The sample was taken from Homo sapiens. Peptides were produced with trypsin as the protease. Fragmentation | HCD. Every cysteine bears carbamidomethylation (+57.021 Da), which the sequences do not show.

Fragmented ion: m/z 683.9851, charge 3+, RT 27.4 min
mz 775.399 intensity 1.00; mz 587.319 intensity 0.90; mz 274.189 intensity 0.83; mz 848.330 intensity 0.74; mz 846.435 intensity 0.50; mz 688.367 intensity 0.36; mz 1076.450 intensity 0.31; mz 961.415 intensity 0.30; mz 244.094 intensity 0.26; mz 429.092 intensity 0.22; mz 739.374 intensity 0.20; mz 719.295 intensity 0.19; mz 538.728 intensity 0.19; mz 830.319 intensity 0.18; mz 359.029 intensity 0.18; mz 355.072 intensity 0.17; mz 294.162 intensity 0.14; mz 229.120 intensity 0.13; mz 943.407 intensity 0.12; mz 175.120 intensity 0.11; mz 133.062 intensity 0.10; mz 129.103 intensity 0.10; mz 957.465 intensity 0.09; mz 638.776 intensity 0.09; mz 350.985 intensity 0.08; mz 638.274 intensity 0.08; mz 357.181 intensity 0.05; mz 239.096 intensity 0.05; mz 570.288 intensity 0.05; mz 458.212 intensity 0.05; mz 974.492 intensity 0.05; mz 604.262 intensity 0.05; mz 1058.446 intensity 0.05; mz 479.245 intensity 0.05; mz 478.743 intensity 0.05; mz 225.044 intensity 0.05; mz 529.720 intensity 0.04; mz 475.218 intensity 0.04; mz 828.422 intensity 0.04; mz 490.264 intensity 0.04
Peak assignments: y1 = 175.120; int LD = 229.120; int DQ = 244.094; y2 = 274.189; y5^2+ = 294.162; int LDQ = 357.181; b5 = 475.218; y9-H2O^2+ = 478.743; y9-NH3^2+ = 479.245; y4 = 490.264; b10-H2O^2+ = 529.720; b10^2+ = 538.728; y5-NH3 = 570.288; y5 = 587.319; b6 = 604.262; b12^2+ = 638.274; b12^2+ 13C = 638.776; y6 = 688.367; b7 = 719.295; y7 = 775.399; y8-H2O = 828.422; b8-H2O = 830.319; y8 = 846.435; b8 = 848.330; b9-H2O = 943.407; y9-NH3 = 957.465; b9 = 961.415; y9 = 974.492; b10-H2O = 1058.446; b10 = 1076.450
Proposed sequence: DGSKSEDELDQASTPTDVR - firm
Modifications: none | Calculated monoisotopic mass: 2048.9134 Da | Protein match: G1/S-specific cyclin-D2 (CCND2, P30279) | Taxon: Homo sapiens